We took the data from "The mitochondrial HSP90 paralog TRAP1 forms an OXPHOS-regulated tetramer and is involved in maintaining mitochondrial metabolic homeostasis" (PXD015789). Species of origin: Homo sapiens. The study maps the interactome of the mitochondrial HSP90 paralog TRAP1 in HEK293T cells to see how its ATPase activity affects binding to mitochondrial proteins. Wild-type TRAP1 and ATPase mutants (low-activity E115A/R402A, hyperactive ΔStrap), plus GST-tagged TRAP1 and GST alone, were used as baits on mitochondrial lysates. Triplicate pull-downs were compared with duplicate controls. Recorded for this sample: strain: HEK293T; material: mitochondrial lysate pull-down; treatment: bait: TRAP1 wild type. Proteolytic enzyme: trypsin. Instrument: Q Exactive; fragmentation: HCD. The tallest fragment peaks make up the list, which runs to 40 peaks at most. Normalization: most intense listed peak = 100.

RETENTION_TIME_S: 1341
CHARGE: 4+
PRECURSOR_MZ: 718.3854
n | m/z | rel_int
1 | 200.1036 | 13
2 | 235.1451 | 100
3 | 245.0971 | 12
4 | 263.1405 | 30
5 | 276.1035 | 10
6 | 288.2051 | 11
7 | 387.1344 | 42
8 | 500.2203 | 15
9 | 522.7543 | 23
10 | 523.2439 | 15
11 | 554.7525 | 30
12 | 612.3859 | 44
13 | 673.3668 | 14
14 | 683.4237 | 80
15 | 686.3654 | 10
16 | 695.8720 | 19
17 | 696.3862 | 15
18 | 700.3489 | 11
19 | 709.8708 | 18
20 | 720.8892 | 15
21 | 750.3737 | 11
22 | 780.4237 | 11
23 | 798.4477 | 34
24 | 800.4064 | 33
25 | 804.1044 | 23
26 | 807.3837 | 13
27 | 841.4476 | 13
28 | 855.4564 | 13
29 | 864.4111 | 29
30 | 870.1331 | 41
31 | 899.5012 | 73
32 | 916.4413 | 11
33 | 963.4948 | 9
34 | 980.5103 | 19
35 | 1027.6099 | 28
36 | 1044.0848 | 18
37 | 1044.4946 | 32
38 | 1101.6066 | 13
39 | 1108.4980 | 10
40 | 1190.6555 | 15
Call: YVAQAHDKPRYTLHYKTDAPLNIR [0.90]
Modifications: none; Calculated monoisotopic mass: 2869.4987 Da; Error: +4.8 ppm; Species: Homo sapiens
Ion assignments: 288.2051 y2; 612.3859 y5; 683.4237 y6; 798.4477 y7; 899.5012 y8; 1190.6555 y10; 870.1331 y22³⁺; 263.1405 b2; 235.1451 a2; 200.1036 internal-AQ